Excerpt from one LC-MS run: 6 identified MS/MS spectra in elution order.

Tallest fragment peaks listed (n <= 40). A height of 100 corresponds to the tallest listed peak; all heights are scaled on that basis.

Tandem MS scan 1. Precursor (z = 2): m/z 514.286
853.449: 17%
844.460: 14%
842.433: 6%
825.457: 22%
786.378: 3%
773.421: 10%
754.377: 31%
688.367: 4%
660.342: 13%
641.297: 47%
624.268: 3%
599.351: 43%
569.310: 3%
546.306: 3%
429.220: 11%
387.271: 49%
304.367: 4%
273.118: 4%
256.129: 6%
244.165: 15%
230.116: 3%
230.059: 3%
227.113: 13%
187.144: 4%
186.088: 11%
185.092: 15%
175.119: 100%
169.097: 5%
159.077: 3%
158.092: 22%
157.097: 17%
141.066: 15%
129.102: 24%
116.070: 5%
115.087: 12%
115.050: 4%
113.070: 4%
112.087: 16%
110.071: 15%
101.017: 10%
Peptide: GGASRPDLVR (0.99)
Bonds covered: 7 of 9 | Precursor neutral mass: 1026.557 Da
Ion assignments:
y1	175.119
y3	387.271
y5	599.351
b2	115.050
b3	186.088
b4	273.118
b5	429.220
b7	641.297
b8	754.377
b9	853.449
y7-NH3	825.457
b7-NH3	624.268
a3	158.092
AS-H2O internal	141.066
AS internal	159.077
immonium R-NH3	112.087

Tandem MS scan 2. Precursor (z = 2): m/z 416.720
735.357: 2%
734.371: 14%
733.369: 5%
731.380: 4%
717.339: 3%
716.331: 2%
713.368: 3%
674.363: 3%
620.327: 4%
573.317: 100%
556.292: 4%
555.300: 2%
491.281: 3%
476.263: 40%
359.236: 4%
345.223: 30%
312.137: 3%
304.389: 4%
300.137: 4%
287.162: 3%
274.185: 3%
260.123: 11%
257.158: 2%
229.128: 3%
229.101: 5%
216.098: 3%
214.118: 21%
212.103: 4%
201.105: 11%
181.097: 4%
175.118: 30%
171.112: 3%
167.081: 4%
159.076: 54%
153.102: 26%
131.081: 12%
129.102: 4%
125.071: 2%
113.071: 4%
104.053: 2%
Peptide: TGTPMAVR (0.99)
Bonds covered: 7 of 7 | Precursor neutral mass: 831.425 Da
Ion assignments:
y1	175.118
y2	274.185
y3	345.223
y4	476.263
y5	573.317
y5++	287.162
y6	674.363
y7	731.380
b2	159.076
b3	260.123
y2-NH3	257.158
y5-NH3	556.292
y7-H2O	713.368
a2	131.081
AV internal	171.112
PM-CO internal	201.105
PM internal	229.101
PMA internal	300.137
immonium M	104.053

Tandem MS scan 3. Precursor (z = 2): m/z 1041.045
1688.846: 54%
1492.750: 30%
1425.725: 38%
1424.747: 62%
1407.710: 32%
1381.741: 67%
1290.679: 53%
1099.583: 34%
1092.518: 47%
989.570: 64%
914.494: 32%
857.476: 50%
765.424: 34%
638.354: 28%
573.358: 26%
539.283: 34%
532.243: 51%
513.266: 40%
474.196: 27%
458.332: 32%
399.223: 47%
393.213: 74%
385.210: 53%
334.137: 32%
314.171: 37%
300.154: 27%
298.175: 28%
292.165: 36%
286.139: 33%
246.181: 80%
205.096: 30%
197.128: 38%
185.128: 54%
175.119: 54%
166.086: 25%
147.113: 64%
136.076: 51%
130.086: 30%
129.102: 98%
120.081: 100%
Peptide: KYTPVTGDETPGYVDLVVK (0.90)
Bonds covered: 8 of 18 | Precursor neutral mass: 2080.075 Da
Ion assignments:
y1	147.113
y2	246.181
y4	458.332
y5	573.358
y9	989.570
y14	1492.750
b2	292.165
b3	393.213
b10	1092.518
y1-H2O	129.102
y1-NH3	130.086
TPV internal	298.175
TPVT internal	399.223
PGYVD internal	532.243
immonium Y	136.076

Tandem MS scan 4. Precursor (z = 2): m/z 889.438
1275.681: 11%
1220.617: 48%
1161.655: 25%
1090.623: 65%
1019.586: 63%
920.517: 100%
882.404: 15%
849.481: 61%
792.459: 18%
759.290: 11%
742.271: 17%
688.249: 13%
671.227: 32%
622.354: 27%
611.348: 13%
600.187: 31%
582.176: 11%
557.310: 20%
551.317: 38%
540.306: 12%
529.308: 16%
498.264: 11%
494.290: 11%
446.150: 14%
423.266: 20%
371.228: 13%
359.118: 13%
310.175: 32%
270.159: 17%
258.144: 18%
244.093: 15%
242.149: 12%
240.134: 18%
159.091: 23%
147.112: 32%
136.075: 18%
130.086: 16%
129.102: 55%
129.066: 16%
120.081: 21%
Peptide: GADDSGNAAVAGGLAGALYK (0.99)
Bonds covered: 14 of 19 | Precursor neutral mass: 1776.861 Da
Ion assignments:
y1	147.112
y2	310.175
y5	551.317
y6	622.354
y8	792.459
y9	849.481
y10	920.517
y11	1019.586
y12	1090.623
y13	1161.655
b2	129.066
b3	244.093
b4	359.118
b5	446.150
b8	688.249
b9	759.290
y1-H2O	129.102
y1-NH3	130.086
b7-NH3	600.187
b8-NH3	671.227
AAV internal	242.149
immonium Y	136.075

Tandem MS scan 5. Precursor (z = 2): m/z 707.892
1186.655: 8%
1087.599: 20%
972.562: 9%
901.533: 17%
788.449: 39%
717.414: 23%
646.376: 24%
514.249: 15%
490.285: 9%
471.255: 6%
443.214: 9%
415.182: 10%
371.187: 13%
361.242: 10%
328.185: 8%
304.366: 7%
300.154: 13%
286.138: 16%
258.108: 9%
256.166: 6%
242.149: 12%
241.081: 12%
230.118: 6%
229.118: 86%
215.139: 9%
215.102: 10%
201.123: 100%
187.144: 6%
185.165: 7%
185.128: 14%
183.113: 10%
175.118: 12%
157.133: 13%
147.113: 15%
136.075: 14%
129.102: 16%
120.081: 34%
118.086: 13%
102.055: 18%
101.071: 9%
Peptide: DIVDALAAGVETLK (0.99)
Bonds covered: 10 of 13 | Precursor neutral mass: 1413.769 Da
Ion assignments:
y1	147.113
y3	361.242
y4	490.285
y6	646.376
y7	717.414
y8	788.449
y9	901.533
y10	972.562
y11	1087.599
y12	1186.655
b2	229.118
b3	328.185
b4	443.214
b5	514.249
y1-H2O	129.102
a2	201.123
AL-CO internal	157.133
AL internal	185.128
TL-CO internal	187.144
VD internal	215.102
TL internal	215.139
ALA internal	256.166
VDA internal	286.138
DAL internal	300.154
immonium E	102.055

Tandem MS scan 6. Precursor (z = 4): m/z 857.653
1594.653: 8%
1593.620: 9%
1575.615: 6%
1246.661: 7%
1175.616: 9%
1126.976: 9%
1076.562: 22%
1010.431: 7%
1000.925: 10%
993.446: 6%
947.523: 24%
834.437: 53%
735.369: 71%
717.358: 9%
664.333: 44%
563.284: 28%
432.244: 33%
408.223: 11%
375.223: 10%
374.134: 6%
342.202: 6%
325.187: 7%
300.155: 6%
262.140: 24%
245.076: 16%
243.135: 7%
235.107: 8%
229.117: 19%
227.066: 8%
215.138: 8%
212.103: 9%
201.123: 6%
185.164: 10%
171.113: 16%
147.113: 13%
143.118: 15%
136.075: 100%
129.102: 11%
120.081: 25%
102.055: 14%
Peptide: EDFGGPESAWHGHADPNLTYAVELVATMGLDK (0.90)
Bonds covered: 14 of 31 | Precursor neutral mass: 3426.583 Da
Ion assignments:
y1	147.113
y2	262.140
y3	375.223
y4	432.244
y5	563.284
y6	664.333
y7	735.369
y8	834.437
y9	947.523
y10	1076.562
y12	1246.661
b2	245.076
b15	1593.620
b21++	1126.976
y1-H2O	129.102
y7-H2O	717.358
b2-H2O	227.066
b3-H2O	374.134
b15-H2O	1575.615
b19-H2O++	1000.925
a1	102.055
AV-CO internal	143.118
AV internal	171.113
VE-CO internal	201.123
PN internal	212.103
LT internal	215.138
VE internal	229.117
YA internal	235.107
EL internal	243.135
AVE internal	300.155
PNL internal	325.187
VEL internal	342.202
immonium F	120.081
immonium Y	136.075

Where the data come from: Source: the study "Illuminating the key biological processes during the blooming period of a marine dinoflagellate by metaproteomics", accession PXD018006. The sample was sourced from Prorocentrum donghaiense. Metaproteomic comparison of field-collected cells of the bloom-forming marine dinoflagellate Prorocentrum donghaiense at non-bloom, mid-bloom and late-bloom stages, asking how high biomass growth is sustained under low CO2 and inorganic nutrients. The deposited runs appear to be high-pH fractions of peptide samples. Sample conditions: material: cells (field phytoplankton); setting: coastal sea, dinoflagellate bloom area; extract: tryptic peptides, high-pH reversed-phase fraction. The peptides come from proteins digested with trypsin. Spectra were recorded on Q Exactive HF using HCD fragmentation.